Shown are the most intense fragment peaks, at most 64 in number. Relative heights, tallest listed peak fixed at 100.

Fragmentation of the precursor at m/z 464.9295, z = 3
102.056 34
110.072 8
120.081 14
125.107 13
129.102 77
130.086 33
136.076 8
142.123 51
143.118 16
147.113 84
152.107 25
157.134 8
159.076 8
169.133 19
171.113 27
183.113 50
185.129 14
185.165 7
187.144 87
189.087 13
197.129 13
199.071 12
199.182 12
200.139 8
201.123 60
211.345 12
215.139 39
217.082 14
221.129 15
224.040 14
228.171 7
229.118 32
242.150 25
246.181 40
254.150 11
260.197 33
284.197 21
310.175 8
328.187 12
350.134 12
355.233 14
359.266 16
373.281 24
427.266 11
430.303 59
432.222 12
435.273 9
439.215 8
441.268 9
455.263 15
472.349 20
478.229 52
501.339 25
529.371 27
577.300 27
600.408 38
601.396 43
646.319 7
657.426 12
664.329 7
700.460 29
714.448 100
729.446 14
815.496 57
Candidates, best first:
- KAYDVSEAVALVK (very high)
Molecular formula: C63H105N15O20 | Precursor error: +0.5 ppm | Intensity explained: 40% | From protein: Large ribosomal subunit protein uL1 (rplA, Q06797) | Measured neutral mass: 1391.767 Da
Peak labels: 102.056: imm(E); 129.102: y1-H2O; 130.086: y1-NH3; 136.076: imm(Y); 147.113: y1; 183.113: b2-NH3; 200.139: b2; 228.171: y2-H2O; 242.150: internal AVA; 246.181: y2; 284.197: internal VAL; 350.134: internal AYD; 355.233: internal AVAL; 359.266: y3; 430.303: y4; 478.229: b4; 529.371: y5; 577.300: b5; 600.408: y6; 646.319: b6-H2O; 664.329: b6; 729.446: y7

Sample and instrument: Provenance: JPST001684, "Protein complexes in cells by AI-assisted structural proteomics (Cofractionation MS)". Sampled organism(s): Bacillus subtilis subsp. subtilis str. 168. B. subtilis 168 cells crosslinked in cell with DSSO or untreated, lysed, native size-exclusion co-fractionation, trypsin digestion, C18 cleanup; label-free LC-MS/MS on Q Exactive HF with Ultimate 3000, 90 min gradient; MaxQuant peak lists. Experimental condition: strain: 168. Proteins were digested with trypsin.